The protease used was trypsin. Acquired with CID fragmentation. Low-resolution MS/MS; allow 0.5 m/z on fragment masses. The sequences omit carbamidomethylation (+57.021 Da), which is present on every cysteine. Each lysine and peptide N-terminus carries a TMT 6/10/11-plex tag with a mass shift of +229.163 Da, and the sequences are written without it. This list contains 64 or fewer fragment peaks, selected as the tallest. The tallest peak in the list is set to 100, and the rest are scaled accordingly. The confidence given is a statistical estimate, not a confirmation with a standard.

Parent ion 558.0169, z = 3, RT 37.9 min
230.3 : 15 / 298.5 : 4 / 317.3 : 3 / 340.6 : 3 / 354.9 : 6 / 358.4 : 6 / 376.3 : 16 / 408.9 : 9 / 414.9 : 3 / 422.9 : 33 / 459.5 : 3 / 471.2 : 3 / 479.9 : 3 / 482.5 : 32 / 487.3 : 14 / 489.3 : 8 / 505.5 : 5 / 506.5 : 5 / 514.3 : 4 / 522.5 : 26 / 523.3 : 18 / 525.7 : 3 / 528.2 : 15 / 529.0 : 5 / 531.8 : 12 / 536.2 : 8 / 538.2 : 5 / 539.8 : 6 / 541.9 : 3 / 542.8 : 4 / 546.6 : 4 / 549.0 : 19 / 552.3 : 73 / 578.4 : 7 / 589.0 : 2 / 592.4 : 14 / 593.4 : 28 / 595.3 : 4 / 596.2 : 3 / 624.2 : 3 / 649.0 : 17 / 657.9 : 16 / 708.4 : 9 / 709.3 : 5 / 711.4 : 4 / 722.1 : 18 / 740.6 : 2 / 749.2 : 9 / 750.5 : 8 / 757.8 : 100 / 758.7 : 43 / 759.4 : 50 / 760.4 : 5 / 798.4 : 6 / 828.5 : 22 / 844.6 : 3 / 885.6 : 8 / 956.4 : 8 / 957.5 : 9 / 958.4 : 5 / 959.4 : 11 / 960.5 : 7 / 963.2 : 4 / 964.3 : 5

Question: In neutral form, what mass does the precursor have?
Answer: The m/z less the proton mass (1.00728), all multiplied by 3, is 1671.029 Da.

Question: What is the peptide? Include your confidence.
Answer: QEKPNQIK - very high, 99%

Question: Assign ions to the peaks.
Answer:
376.3: y1
414.9: y5++
422.9: b3++
487.3: b2
489.3: y2
528.2: b5++
552.3: precursor-H2O+++
592.4: b6++
593.4: y6++
649.0: b7++ or y7-H2O++
657.9: y7++
828.5: y5
844.6: b3

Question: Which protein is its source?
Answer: Fatty acid CoA ligase Acsl3 (Acsl3, Q9CZW4), residues 49 to 56.

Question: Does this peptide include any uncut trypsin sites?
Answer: It has none.

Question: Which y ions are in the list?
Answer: y1, y2, y5, y6 and y7.

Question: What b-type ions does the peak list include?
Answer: b2, b3, b5 and b6.